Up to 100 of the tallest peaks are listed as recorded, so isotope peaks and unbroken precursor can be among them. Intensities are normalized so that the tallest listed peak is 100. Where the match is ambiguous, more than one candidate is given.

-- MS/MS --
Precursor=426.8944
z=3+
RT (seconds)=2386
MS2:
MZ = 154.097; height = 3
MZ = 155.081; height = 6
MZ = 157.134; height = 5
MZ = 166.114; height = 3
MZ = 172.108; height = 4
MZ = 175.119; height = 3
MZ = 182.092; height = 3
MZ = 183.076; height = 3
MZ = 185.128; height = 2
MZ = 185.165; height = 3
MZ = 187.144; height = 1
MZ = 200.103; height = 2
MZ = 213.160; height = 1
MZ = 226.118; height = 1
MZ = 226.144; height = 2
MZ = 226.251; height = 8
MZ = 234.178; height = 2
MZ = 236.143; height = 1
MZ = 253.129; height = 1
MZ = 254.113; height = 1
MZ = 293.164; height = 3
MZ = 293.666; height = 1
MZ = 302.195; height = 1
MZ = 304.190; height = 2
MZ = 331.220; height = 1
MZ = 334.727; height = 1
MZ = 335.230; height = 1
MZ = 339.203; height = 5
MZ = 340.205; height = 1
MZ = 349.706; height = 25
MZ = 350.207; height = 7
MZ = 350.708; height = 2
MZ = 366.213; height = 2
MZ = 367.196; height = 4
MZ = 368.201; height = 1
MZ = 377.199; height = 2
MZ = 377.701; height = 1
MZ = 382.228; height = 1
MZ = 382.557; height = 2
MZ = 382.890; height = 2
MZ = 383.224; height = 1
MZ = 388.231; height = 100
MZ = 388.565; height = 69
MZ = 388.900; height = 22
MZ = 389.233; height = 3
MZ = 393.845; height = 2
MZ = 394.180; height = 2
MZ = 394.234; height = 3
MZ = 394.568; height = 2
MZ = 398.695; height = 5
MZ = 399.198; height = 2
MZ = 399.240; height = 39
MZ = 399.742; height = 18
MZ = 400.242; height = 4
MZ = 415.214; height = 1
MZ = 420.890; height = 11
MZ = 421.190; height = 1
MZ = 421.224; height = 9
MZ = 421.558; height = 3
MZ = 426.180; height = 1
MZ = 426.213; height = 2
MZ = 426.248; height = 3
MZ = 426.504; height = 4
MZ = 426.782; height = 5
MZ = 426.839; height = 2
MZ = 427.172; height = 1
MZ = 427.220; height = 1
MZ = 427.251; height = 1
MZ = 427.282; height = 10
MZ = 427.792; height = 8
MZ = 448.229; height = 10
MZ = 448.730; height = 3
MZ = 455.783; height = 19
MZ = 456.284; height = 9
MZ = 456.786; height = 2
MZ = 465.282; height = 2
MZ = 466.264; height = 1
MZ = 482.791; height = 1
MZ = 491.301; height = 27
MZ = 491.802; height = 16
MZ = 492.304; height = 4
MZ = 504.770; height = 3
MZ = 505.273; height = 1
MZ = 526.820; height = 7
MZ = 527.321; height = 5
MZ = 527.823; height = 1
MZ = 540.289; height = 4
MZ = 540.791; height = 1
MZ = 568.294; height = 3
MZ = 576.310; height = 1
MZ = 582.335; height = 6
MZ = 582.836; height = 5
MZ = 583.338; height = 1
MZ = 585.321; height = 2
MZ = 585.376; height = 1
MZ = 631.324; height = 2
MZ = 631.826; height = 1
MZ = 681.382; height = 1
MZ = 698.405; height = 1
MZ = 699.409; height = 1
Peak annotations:
- 175.119: y1 +R
- 331.220: y2 +R
- 166.114: y2++
- 398.695: y6++
- 448.229: y7++ +V
- 504.770: y8++ +L
- 540.289: y9++ +A
- 200.103: b2 +QA
- 236.143: y4-H3PO4++
- 585.321: y5-H3PO4
- 293.164: y5-H3PO4++
- 698.405: y6-H3PO4
- 349.706: y6-H3PO4++
- 399.240: y7-H3PO4++
- 455.783: y8-H3PO4++
- 491.301: y9-H3PO4++
- 526.820: y10-H3PO4++
- 182.092: b2-H2O
- 183.076: b2-NH3
- 253.129: b3-H2O
- 254.113: b3-NH3
- 366.213: b4-H2O
- 367.196: b4-NH3
- 465.282: b5-H2O
- 466.264: b5-NH3
- 172.108: a2
- 394.234: precursor-H3PO4+++
- 420.890: precursor-H2O+++
- 157.134: AL-CO internal
- 185.128: AL internal
- 185.165: LV-CO internal
- 213.160: LV internal
- 293.666: y5-H3PO4++ isotope
- 350.207: y6-H3PO4++ isotope
- 350.708: y6-H3PO4++ 2nd isotope
- 368.201: b4-NH3 isotope
- 394.568: precursor-H3PO4+++ isotope
- 399.198: y6++ isotope
- 399.742: y7-H3PO4++ isotope
- 400.242: y7-H3PO4++ 2nd isotope
- 421.224: precursor-H2O+++ isotope
- 421.558: precursor-H2O+++ 2nd isotope
- 448.730: y7++ isotope
- 456.284: y8-H3PO4++ isotope
- 456.786: y8-H3PO4++ 2nd isotope
- 491.802: y9-H3PO4++ isotope
- 492.304: y9-H3PO4++ 2nd isotope
- 505.273: y8++ isotope
- 527.321: y10-H3PO4++ isotope
- 527.823: y10-H3PO4++ 2nd isotope
- 540.791: y9++ isotope
- 699.409: y6-H3PO4 isotope
Top candidate: QAALVLNAS[+79.9663]RR
Conf.: 99%
Modified residues: phosphorylation on S9
Formula: C50H92N19O18P
Intensity explained: 49%
Backbone bonds with an ion: 6 of 10
Order taken from the database: Q1-A2, L6-S9

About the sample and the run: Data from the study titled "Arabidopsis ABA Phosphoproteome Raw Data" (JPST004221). Source organism: Arabidopsis thaliana. Conditions of this sample: strain: Col-0; genotype: wild type; material: root; treatment: abscisic acid (ABA); dose: 50 µM; time: 0 min; extract: phosphopeptide enrichment (HAMMOC). The proteins had been digested by trypsin. MS2 spectra: HCD, acquired on Q Exactive.